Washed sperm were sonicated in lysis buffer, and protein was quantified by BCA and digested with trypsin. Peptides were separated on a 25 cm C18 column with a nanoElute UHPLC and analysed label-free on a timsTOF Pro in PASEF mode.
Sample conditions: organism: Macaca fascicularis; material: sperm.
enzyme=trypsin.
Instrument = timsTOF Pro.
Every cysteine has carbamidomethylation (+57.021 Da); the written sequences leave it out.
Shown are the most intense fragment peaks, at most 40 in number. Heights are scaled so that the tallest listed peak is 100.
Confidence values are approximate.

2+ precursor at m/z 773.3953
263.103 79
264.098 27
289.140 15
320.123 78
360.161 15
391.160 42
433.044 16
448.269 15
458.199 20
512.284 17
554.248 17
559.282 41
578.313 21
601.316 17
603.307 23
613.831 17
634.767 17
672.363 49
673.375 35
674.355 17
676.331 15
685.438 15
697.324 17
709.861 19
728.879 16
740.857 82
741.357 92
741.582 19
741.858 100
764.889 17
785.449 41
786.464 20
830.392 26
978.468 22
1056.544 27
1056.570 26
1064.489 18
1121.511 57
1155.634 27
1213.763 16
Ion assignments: 263.103 y2+, 320.123 y3+, 391.160 y4+, 559.282 int PNIYA, 672.363 b6+, 764.889 precursor-NH3++, 785.449 b7+, 1056.570 b10+, 1155.634 b11+
Candidate sequences:
  IPNIYAIGDVVAGPM(ox) (good)
  IPNIYAIGDVVAGP(ox)M (speculative)
Too few site-determining ions to place the modification firmly.
PTMs: oxidation on M15; Formula: C70H112N16O21S; Theoretical neutral mass: 1544.7909 Da; Share of listed intensity explained: 32%; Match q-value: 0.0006; Residues the ladder does not order: I1-A6, G8-V10, P14-M15